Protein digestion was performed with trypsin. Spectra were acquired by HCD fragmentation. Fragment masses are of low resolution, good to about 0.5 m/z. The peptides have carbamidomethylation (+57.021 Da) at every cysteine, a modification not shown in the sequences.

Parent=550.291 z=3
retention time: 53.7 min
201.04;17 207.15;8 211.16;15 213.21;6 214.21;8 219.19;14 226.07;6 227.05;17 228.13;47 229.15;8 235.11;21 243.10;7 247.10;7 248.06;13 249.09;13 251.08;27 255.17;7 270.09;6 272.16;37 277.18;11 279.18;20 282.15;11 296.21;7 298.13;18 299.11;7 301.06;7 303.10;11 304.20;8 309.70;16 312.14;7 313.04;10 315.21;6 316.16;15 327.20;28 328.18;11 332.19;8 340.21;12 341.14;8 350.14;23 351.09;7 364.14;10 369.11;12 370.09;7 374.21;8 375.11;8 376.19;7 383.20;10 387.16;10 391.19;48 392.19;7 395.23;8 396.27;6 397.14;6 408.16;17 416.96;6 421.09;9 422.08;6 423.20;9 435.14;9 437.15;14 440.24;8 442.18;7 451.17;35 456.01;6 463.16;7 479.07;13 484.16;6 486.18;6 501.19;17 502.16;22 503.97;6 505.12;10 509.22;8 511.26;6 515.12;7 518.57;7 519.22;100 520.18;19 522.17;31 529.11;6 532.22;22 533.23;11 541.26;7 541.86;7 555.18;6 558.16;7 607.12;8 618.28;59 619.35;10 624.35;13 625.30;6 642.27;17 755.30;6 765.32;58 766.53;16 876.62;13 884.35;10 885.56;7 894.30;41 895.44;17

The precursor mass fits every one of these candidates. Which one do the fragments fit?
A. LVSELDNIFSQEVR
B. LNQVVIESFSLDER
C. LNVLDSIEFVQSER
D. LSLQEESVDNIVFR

C, i.e. LNVLDSIEFVQSER.

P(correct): 99%
Assigned peaks: y3 391.19, y4 519.22, y5 618.28, y6 765.32, y6(2+) 383.20, y7 894.30, b2 228.13, b3 327.20, b4 440.24, b6 642.27, b8 884.35, y4-H2O 501.19, y4-NH3 502.16, b4-NH3 423.20, b6-H2O 624.35, y3+i 392.19, y4+i 520.18, y5+i 619.35, y7+i 895.44